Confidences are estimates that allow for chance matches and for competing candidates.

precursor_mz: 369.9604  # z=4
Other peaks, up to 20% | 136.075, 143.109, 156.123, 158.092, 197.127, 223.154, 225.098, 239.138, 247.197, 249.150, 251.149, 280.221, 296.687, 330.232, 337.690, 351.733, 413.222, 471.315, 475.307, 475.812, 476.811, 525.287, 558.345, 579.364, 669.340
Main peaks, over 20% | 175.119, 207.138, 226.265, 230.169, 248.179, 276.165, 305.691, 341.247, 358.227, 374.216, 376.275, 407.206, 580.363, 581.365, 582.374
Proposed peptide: [TMT6plex]-QLSHLQQHTR - 0.99
Monoisotopic mass: 1475.8160 Da
Matched intensity: 32%
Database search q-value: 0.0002
Peak assignments: 175.12 (y1), 276.17 (y2), 413.22 (y3), 669.34 (y5), 358.23 (b1), 471.32 (b2), 558.35 (b3), 158.09 (y1-NH3), 330.23 (a1), 230.17 (tag ion)

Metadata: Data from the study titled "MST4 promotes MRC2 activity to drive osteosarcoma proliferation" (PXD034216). Taxonomy: Homo sapiens. Sample details: strain: SaOS-2; material: osteosarcoma cells; tmt mix: MST4 overexpression and empty vector control, three replicates each. The digestion used trypsin. Run on Orbitrap Fusion, fragmented with HCD.